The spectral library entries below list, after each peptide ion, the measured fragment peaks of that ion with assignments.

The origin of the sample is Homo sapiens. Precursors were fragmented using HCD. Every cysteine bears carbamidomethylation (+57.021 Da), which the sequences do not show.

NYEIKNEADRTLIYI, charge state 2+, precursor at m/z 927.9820
129.103 <360>
130.087 <117>
136.076 <532> [immonium Y]
147.113 <162>
173.129 <210>
175.119 <62>
197.129 <32> [internal TL-H2O]
201.124 <155>
209.139 <72>
215.140 <65> [internal TL]
233.091 <106>
235.119 <80>
237.134 <81>
242.077 <62>
242.187 <104> [internal IK]
249.160 <87>
250.119 <747> [a2+]
260.197 <56>
261.087 <180> [b2-NH3+]
277.155 <34> [y2-H2O+]
278.114 <1000> [b2+]
278.144 <35>
293.113 <63> [internal YE]
295.165 <213> [y2+]
344.122 <58>
389.146 <69> [b3-H2O+]
390.128 <121> [b3-NH3+]
407.156 <937> [b3+]
409.257 <102>
437.251 <146>
457.205 <32>
504.321 <65>
617.300 <34> [b10++]
667.827 <33> [b11++]
668.333 <63>
702.353 <34>
710.367 <149>
715.860 <34>
724.869 <72>
778.484 <187> [y6+]
862.934 <52>
870.501 <31>
898.442 <49>
919.976 <57>
960.521 <52>
964.554 <129> [y8+]
1041.570 <91>
1042.584 <110>
1076.541 <31>
1077.522 <61>
1093.594 <116> [y9+]
1094.581 <140>
1190.608 <61> [y10-NH3+]
1191.645 <61>
1207.631 <375> [y10+]
1283.709 <33>
1335.729 <417> [y11+]
1447.718 <33> [b12+]
1448.811 <198> [y12+]
1533.809 <55>
1560.799 <33> [b13+]
1561.798 <59> [b13+ isotope]
1577.856 <56> [y13+]
1578.853 <70> [y13+ isotope]
Estimated probability: 0.99

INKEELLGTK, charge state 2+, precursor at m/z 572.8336
110.071 <216>
120.081 <114>
129.103 <875> [y1-H2O+]
130.086 <253> [y1-NH3+]
136.076 <437>
147.113 <267> [y1+]
175.119 <421>
183.114 <128>
187.145 <223>
200.140 <304> [a2+]
201.124 <68>
203.121 <114>
211.109 <224> [b2-NH3+]
226.119 <218>
228.134 <438> [b2+]
248.161 <53> [y2+]
249.161 <297>
258.144 <53> [internal KE]
261.160 <59>
272.174 <89>
299.097 <69>
305.182 <399> [y3+]
311.176 <53>
312.182 <104>
314.158 <55>
354.177 <61>
377.130 <53>
418.268 <256> [y4+]
450.757 <87> [y8-NH3++]
454.977 <62>
459.270 <389> [y8++]
473.206 <76>
485.275 <83> [b4+]
502.296 <71>
507.780 <104> [y9-NH3++]
508.281 <109> [y9-NH3++ isotope]
516.291 <1000> [y9++]
531.352 <111> [y5+]
536.810 <91>
555.308 <121>
563.826 <98> [precursor-H2O++]
564.321 <298> [precursor-NH3++]
588.346 <119>
660.394 <332> [y6+]
674.346 <115>
695.989 <72>
747.337 <106>
751.411 <99>
771.428 <122> [y7-H2O+]
786.345 <79>
787.463 <72>
789.438 <940> [y7+]
866.444 <480>
867.434 <479>
882.313 <99>
913.499 <83>
915.505 <81>
916.497 <82>
917.536 <683> [y8+]
930.307 <80>
1029.507 <132>
1030.510 <217>
1031.557 <350>
1042.546 <236>
Estimated probability: 0.99

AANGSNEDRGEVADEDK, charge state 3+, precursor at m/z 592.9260
101.071 <81>
102.055 <120> [immonium E]
110.072 <152>
115.087 <507> [a2+]
129.066 <85>
129.103 <249> [y1-H2O+]
130.087 <179> [y1-NH3+]
133.128 <234>
141.869 <36>
143.082 <305> [b2+]
147.113 <234> [y1+]
181.139 <149>
187.071 <37> [internal GE]
195.076 <33>
210.233 <189>
217.082 <42> [internal ED-CO]
221.084 <41>
226.119 <45>
239.095 <246>
244.129 <38> [y2-H2O+]
245.077 <50> [internal ED]
249.098 <133>
262.140 <348> [y2+]
285.010 <369>
299.062 <209>
303.020 <35>
350.247 <85>
355.070 <1000>
373.080 <90>
373.172 <180> [y3-H2O+]
391.182 <149> [y3+]
396.735 <37>
415.036 <81>
418.996 <42>
474.635 <38>
494.199 <37>
506.209 <150> [y4+]
509.744 <50> [y9++]
521.278 <47>
522.195 <133>
555.296 <35>
567.760 <33>
576.235 <44>
577.246 <131> [y5+]
603.823 <84>
604.324 <107>
631.779 <91> [y11++]
641.405 <34>
652.350 <126>
676.316 <83> [y6+]
688.800 <165> [y12++]
690.438 <42>
711.448 <91>
732.317 <156> [y13++]
760.828 <288> [y14++]
765.819 <48>
809.335 <136> [y15-NH3++]
817.848 <202> [y15++]
845.345 <47> [y8-NH3+]
858.853 <33>
1130.473 <107>
1244.514 <37>
1259.510 <37>
1373.558 <41>
Estimated probability: 0.99